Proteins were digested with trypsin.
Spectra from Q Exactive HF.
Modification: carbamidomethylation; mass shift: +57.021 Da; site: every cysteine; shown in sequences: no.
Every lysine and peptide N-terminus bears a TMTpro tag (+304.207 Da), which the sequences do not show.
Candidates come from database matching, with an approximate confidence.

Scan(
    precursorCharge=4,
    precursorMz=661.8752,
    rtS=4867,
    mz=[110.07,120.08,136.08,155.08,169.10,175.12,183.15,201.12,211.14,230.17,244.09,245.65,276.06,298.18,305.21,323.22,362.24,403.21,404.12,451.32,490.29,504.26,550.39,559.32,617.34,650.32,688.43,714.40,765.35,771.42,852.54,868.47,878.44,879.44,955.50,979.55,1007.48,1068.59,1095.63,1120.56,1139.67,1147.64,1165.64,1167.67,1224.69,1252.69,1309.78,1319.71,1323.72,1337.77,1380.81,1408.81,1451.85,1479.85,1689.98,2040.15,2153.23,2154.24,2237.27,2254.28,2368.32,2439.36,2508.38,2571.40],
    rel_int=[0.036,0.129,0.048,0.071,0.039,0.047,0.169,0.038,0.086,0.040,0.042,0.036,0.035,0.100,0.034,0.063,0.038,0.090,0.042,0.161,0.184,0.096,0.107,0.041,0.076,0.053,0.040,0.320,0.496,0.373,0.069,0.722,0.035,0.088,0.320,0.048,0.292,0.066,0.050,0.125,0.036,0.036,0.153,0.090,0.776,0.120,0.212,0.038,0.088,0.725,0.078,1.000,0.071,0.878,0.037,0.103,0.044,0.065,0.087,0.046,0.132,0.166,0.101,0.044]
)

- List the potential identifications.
  KDEWGLAAPISPGPLTPMR (firm)

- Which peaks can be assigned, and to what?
  155.08 -> internal PG, 169.10 -> internal AP, 175.12 -> y1, 183.15 -> internal PI-CO, 201.12 -> internal IS, 211.14 -> internal PI, 298.18 -> internal PIS, 305.21 -> whole tag, 403.21 -> y3, 504.26 -> y4, 617.34 -> y5, 714.40 -> y6, 771.42 -> y7, 852.54 -> b2, 868.47 -> y8, 955.50 -> y9, 1068.59 -> y10, 1139.67 -> a4, 1147.64 -> y11-H2O, 1165.64 -> y11, 1167.67 -> b4, 1224.69 -> b5, 1309.78 -> a6, 1337.77 -> b6, 1380.81 -> a7, 1408.81 -> b7, 1451.85 -> a8, 1479.85 -> b8, 1689.98 -> b10

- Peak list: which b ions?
  b2, b4, b5, b6, b7, b8 and b10.

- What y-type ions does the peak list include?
  y1, y3, y4, y5, y6, y7, y8, y9, y10 and y11.

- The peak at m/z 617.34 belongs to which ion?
  At m/z 617.34: y5, corresponding to the last 5 residues (LTPMR), charge 1+.